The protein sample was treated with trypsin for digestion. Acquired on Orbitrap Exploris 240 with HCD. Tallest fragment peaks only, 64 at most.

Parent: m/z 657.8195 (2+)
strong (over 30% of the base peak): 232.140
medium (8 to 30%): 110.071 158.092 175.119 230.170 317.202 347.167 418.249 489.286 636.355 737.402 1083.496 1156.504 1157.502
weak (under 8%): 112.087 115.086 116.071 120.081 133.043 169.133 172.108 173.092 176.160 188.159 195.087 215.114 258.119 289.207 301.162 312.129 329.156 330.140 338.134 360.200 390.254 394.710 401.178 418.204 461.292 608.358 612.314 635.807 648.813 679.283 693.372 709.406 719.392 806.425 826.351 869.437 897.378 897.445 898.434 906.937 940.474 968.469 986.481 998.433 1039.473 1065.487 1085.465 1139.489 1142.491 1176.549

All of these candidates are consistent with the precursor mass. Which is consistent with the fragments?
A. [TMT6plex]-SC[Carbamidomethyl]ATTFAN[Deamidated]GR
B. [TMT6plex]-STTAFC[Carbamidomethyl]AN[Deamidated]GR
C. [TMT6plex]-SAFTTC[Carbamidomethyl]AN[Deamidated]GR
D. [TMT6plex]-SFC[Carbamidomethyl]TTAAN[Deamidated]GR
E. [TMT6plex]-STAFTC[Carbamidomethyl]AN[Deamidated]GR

[TMT6plex]-STAFTC[Carbamidomethyl]AN[Deamidated]GR, listed as E.

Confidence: 99%
Peak identities: imm. R-17 (112.087) | imm. F (120.081) | imm. C(cam) (133.043) | y1-17 (158.092) | internal TA (173.092) | y1 (175.119) | y2-17 (215.114) | tag ion (230.170) | y2 (232.140) | a1 (289.207) | b1 (317.202) | y3-18 (329.156) | y3-17 (330.140) | y3 (347.167) | a2 (390.254) | y4-17 (401.178) | y4 (418.204) | b2 (418.249) | a3 (461.292) | b3 (489.286) | a4 (608.358) | b4 (636.355) | parent-18^2 (648.813) | y6 (679.283) | a5 (709.406) | b5-18 (719.392) | b5 (737.402) | y7 (826.351) | y8 (897.378) | a7 (940.474) | b7 (968.469) | y9 (998.433) | b8-18 (1065.487) | b8 (1083.496)